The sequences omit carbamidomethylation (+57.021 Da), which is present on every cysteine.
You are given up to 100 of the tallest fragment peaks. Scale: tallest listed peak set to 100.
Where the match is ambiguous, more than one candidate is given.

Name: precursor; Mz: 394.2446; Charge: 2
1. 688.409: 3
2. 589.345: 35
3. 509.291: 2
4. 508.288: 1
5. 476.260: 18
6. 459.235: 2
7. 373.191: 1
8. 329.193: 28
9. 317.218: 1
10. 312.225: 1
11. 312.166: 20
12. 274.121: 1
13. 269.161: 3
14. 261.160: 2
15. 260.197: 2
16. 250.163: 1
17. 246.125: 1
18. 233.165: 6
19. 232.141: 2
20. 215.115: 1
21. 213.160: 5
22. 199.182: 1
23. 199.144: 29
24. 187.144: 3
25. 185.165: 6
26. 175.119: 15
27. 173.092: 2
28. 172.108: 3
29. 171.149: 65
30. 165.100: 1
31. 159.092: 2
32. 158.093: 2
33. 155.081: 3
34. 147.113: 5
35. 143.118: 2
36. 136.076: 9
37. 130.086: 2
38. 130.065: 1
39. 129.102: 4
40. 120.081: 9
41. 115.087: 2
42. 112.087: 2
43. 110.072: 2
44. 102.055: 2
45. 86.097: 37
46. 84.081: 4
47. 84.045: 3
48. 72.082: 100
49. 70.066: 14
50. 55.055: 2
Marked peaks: immonium V 72.082; a2 171.149; immonium L/I 86.097; y5 589.345; b2 199.144; y3 329.193; y3-NH3 312.166; y4 476.260; y1 175.119; immonium P 70.066; immonium F 120.081; int(LF-CO) 233.165; int(VL-CO) 185.165; int(VL) 213.160; y6 688.409; int(PG) 155.081; immonium R-NH3 112.087; y1-NH3 158.093; y4-NH3 459.235; y2 232.141; int(LF) 261.160; y2-NH3 215.115; b3 312.225
Call: VVLFPGR, fair, 75% / VVIFPGR, speculative, 20%
The I/L forms fit the peaks equally well.
Observed mass: 786.475 Da

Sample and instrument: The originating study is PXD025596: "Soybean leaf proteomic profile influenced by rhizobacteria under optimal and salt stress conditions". organism=Glycine max. Protein cleavage by trypsin. Instrument | Q Exactive HF.